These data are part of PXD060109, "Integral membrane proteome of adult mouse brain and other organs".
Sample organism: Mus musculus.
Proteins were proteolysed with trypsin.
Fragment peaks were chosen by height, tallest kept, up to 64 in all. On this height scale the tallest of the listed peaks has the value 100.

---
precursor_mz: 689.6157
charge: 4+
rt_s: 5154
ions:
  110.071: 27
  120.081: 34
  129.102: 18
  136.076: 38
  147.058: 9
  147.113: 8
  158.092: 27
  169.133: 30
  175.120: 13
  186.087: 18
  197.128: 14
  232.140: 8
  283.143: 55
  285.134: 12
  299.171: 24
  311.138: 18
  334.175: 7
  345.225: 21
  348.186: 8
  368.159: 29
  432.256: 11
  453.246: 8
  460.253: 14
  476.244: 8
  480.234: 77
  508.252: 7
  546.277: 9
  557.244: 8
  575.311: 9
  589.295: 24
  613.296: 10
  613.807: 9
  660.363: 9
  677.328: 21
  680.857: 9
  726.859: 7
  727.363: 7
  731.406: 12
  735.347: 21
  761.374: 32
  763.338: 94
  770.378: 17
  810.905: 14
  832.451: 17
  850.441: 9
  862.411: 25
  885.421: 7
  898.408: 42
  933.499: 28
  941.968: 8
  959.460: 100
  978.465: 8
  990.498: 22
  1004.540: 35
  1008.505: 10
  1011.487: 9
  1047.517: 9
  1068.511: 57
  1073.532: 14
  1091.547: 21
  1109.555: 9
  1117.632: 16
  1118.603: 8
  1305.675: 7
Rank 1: HFNTGPKPSSTAAGVSVIATTALDKER
ID confidence: 99%
Competing matches: none found
Molecular formula: C119H195N35O40; Theoretical neutral mass: 2754.4301 Da; Bond coverage: 14 of 26; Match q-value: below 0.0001; Protein's organism: Mus musculus; Precursor neutral mass: 2754.434 Da
Fragment ions: 1004.54 (y9) | 120.08 (F immonium) | 761.37 (b16-H2O^2+) | 933.50 (y8) | 158.09 (y1-NH3) | 110.07 (H immonium) | 862.41 (b8-NH3) | 299.17 (int. AAGV) | 677.33 (b14^2+) | 832.45 (y7) | 770.38 (b16^2+) | 1117.63 (y10) | 810.91 (b17-H2O^2+) | 175.12 (y1) | 285.13 (b2) | 731.41 (y6) | 432.26 (y3) | 613.30 (b12^2+) | 660.36 (y5) | 557.24 (b5) | 727.36 (b15^2+ M+1) | 726.86 (b15^2+)
Likely co-fragmented peptide: FYGLYC(+57.02)VQSGGK, charge 2, m/z 689.83; its peaks: 147.11 (y1) | 311.14 (b2) | 348.19 (y4) | 368.16 (b3) | 476.24 (y5) | 575.31 (y6) | 735.35 (y7) | 898.41 (y8) | 1011.49 (y9) | 1068.51 (y10)